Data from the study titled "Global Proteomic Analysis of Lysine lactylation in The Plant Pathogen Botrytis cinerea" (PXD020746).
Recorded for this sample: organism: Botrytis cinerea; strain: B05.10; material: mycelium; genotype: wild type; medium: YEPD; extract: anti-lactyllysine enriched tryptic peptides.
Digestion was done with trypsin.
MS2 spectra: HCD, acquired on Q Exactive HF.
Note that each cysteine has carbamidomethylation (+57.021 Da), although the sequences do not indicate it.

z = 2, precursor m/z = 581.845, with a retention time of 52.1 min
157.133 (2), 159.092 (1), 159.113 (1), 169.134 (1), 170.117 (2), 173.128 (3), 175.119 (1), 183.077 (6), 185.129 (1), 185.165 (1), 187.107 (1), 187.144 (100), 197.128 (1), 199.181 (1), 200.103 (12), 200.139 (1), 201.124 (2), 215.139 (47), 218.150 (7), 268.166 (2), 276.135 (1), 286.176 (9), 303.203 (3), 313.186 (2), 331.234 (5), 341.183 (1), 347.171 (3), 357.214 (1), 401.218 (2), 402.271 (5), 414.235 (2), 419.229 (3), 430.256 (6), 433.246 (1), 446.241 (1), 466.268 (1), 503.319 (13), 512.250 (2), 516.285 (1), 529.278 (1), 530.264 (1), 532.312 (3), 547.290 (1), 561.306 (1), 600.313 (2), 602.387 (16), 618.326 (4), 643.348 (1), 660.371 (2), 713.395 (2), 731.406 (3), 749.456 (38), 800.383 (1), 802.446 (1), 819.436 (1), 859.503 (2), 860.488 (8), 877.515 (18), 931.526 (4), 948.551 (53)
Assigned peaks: 218.150 -> y2; 331.234 -> y3; 402.271 -> y4; 503.319 -> y5; 602.387 -> y6; 749.456 -> y7; 877.515 -> y8; 948.551 -> y9; 215.139 -> b2; 286.176 -> b3; 414.235 -> b4; 561.306 -> b5; 660.371 -> b6; 200.139 -> y2-H2O; 201.124 -> y2-NH3; 859.503 -> y8-H2O; 860.488 -> y8-NH3; 430.256 -> y8-H2O^2; 931.526 -> y9-NH3; 466.268 -> y9-NH3^2; 197.128 -> b2-H2O; 268.166 -> b3-H2O; 643.348 -> b6-NH3; 187.144 -> a2; 157.133 -> internal LA-CO; 185.129 -> internal LA; 200.103 -> internal AQ; 276.135 -> internal QF; 313.186 -> internal LAQ; 347.171 -> internal AQF; 357.214 -> internal TAIA; 419.229 -> internal FVTA; 446.241 -> internal AQFV
Candidate: TLAQFVTAIAK (very high)
PTMs: none
Formula: C54H91N13O15
Monoisotopic mass: 1161.6758 Da
Explained intensity: 88%
Backbone bonds with an ion: 8 of 10
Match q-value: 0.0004
Neutral mass: 1161.675 Da
Stretches of unproven order: T1-L2, A10-K11